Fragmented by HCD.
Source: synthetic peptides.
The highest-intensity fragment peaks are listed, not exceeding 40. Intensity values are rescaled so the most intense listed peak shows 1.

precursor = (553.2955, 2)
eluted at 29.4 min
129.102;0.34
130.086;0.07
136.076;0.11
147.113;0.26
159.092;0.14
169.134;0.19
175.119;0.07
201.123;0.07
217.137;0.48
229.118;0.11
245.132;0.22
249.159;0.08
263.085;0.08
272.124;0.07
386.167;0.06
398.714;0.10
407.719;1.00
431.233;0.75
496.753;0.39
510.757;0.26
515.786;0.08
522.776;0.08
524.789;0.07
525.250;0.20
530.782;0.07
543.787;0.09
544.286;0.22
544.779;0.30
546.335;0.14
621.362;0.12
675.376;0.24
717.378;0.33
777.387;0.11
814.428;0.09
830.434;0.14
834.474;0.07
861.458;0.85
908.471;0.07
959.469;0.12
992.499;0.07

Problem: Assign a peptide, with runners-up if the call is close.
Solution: LMWEVRGSK
Posterior probability: 0.99

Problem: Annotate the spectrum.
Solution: 861.458 (y7), 431.233 (y7 2+), 217.137 (a2), 496.753 (y8 2+), 129.102 (y1-H2O), 544.779 (parent-NH3 2+), 147.113 (y1), 675.376 (y6), 245.132 (b2), 544.286 (parent-H2O 2+), 546.335 (y5), 159.092 (immonium W), 959.469 (b8), 229.118 (internal EV), 992.499 (y8), 201.123 (internal EV-CO), 130.086 (y1-NH3)

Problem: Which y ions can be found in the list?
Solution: y1, y5, y6, y7 and y8.

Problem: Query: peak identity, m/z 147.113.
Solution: m/z 147.113: y1, the last residue (K), charge 1+.

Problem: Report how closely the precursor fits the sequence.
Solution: The calculated m/z is 553.2948, so the error is +1.3 ppm.

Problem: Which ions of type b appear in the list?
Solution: b2 and b8.